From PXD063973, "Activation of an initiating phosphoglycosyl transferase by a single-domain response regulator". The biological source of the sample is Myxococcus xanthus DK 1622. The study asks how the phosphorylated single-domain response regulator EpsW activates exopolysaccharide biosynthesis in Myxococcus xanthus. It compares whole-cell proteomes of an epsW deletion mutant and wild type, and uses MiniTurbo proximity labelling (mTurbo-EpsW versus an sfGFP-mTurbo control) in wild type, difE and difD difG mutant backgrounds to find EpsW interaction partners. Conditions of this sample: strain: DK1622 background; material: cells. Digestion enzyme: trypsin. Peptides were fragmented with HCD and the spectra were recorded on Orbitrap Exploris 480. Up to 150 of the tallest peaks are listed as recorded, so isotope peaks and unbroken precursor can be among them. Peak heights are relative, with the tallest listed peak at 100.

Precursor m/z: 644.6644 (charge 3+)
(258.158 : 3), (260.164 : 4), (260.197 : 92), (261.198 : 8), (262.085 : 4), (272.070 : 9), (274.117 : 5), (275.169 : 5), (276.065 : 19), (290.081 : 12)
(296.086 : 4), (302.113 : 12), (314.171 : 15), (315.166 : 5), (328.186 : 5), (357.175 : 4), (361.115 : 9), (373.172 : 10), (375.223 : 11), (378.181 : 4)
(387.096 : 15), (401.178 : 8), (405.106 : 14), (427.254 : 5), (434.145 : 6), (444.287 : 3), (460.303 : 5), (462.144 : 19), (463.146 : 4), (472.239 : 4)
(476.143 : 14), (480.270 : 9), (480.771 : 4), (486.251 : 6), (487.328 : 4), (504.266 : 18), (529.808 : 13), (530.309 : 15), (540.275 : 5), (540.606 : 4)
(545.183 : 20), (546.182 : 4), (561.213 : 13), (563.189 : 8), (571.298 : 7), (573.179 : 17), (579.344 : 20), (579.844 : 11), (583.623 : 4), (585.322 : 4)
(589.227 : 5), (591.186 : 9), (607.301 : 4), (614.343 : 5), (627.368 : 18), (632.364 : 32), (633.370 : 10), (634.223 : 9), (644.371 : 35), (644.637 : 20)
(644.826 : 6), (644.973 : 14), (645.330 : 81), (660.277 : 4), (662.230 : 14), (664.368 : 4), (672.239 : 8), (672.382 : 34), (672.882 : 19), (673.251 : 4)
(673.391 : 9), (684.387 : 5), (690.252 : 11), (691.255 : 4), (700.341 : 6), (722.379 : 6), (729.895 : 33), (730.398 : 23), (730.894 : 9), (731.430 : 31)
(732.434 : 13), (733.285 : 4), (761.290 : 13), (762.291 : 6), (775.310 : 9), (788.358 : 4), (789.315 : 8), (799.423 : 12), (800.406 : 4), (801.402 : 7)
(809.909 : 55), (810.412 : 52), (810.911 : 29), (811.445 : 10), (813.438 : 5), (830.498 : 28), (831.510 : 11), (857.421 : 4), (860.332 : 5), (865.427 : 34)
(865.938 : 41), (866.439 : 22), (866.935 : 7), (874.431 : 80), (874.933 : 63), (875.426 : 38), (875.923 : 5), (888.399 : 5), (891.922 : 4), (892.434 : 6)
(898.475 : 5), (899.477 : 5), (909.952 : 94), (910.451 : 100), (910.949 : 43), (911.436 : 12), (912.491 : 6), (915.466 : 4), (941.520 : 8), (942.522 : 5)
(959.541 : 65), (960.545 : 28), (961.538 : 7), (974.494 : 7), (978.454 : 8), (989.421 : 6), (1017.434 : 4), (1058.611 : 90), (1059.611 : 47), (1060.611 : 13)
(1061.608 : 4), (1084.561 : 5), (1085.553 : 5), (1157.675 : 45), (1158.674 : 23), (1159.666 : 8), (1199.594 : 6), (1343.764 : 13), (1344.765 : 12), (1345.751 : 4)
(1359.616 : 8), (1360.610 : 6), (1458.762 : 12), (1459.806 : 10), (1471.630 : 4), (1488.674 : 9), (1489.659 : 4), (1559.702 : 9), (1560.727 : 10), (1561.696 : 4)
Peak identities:
260.20	y2 +LK
375.22	y3 +D
504.27	y4 +E
632.36	y5 +K
731.43	y6 +V
830.50	y7 +V
959.54	y8 +E
480.27	y8++
1058.61	y9 +V
529.81	y9++
1157.68	y10 +V
579.34	y10++
1343.76	y11 +W
672.38	y11++
729.90	y12++ +D
809.91	y13++ +C[Carbamidomethyl]
540.28	y13+++
874.43	y14++ +E
909.95	y15++ +A
314.17	b3 +IAE
589.23	b5 +C[Carbamidomethyl]D
775.31	b6 +W
486.25	y4-H2O
801.40	y13-NH3++
865.43	y14-H2O++
262.09	internal-EC[Carbamidomethyl]-CO
272.07	internal-EC[Carbamidomethyl]-H2O
274.12	internal-DW-CO
276.07	internal-C[Carbamidomethyl]D
290.08	internal-EC[Carbamidomethyl]
302.11	internal-DW
328.19	internal-VVE
361.12	internal-AEC[Carbamidomethyl]
373.17	internal-KED
387.10	internal-EC[Carbamidomethyl]D-H2O
405.11	internal-EC[Carbamidomethyl]D
427.25	internal-VVEV
462.14	internal-C[Carbamidomethyl]DW
472.24	internal-VKED
476.14	internal-AEC[Carbamidomethyl]D
561.21	internal-C[Carbamidomethyl]DWV
591.19	internal-EC[Carbamidomethyl]DW
261.20	y2 13C
463.15	internal-C[Carbamidomethyl]DW 13C
480.77	y8++ 13C
530.31	y9++ 13C
540.61	y13+++ 13C
579.84	y10++ 13C
633.37	y5 13C
672.88	y11++ 13C
730.40	y12++ 13C
730.89	y12++ 13C2
732.43	y6 13C
810.41	y13++ 13C
810.91	y13++ 13C2
874.93	y14++ 13C
910.45	y15++ 13C
910.95	y15++ 13C2
960.55	y8 13C
1059.61	y9 13C
1060.61	y9 13C2
1061.61	y9 13C3
1158.67	y10 13C
1344.77	y11 13C
Best candidate: IAEC[Carbamidomethyl]DWVVEVVKEDLK (99%)
Modified residues: carbamidomethylation on C4 | Chemical formula: C86H138N20O28S | Mass error: +0.2 ppm | Bonds covered: 14 of 15 | Protein: 3-hydroxyacyl-CoA dehydrogenase (MXAN_5136, Q1D233) | Residues: 93-108 | Stretches of unproven order: L15-K16